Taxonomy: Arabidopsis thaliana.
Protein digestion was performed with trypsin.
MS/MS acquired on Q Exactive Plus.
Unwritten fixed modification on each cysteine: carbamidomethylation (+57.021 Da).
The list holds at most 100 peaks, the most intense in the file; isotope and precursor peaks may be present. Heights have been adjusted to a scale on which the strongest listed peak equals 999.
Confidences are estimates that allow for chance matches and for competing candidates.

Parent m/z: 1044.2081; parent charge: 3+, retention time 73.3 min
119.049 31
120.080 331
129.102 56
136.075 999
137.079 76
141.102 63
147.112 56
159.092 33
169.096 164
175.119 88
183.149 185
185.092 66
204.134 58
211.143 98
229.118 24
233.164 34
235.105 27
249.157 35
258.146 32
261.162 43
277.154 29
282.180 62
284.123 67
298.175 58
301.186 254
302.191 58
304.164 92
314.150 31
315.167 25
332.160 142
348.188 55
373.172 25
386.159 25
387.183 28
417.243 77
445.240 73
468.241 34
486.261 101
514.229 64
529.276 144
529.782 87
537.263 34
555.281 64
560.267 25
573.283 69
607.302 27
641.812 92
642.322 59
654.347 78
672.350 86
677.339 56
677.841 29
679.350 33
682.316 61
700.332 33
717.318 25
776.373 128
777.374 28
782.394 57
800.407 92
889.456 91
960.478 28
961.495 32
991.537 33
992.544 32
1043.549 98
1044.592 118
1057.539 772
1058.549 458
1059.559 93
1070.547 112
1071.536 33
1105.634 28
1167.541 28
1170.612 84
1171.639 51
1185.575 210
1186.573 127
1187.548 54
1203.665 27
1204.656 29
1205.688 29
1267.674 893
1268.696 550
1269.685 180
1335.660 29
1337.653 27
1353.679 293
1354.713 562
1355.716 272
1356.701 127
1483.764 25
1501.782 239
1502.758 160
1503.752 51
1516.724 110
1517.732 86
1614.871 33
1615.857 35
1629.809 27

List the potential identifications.
LGSEVSVQGNVDPAYLFSPLPALTEEIER (confidence 99%)

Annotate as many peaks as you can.
imm. F = 120.08, imm. Y = 136.08, imm. Y iso1 = 137.08, PA-CO internal = 141.10, PA internal = 169.10, y1 = 175.12, PL-CO internal = 183.15, SP internal = 185.09, PL internal = 211.14, EV internal = 229.12, AY internal = 235.11, YL-CO internal = 249.16, b3 = 258.15, YL internal = 277.15, LPA internal = 282.18, DPA internal = 284.12, SPL internal = 298.18, y2 = 304.16, SVQ internal = 315.17, PAY internal = 332.16, AYL internal = 348.19, GSEV internal = 373.17, b4 = 387.18, y3 = 417.24, y7²⁺ = 445.24, b5-H2O = 468.24, b5 = 486.26, y9²⁺ = 529.28, y9²⁺ iso1 = 529.78, b6-H2O = 555.28, b6 = 573.28, b7-H2O = 654.35, b7 = 672.35, y6 = 776.37, y6 iso1 = 777.37, b8-H2O = 782.39, b8 = 800.41, y7 = 889.46, y8 = 960.48, y9 = 1057.54, y9 iso1 = 1058.55, y9 iso2 = 1059.56, b11 = 1070.55, y19-H2O²⁺ = 1071.54, b12-H2O = 1167.54, y10 = 1170.61, b12 = 1185.58, b12 iso1 = 1186.57, y11 = 1267.67, b14-H2O = 1335.66, b14 = 1353.68, y12 = 1354.71, y12 iso1 = 1355.72, y13-H2O = 1483.76, y13 = 1501.78, b15 = 1516.72, b15 iso1 = 1517.73, y14 = 1614.87, b16 = 1629.81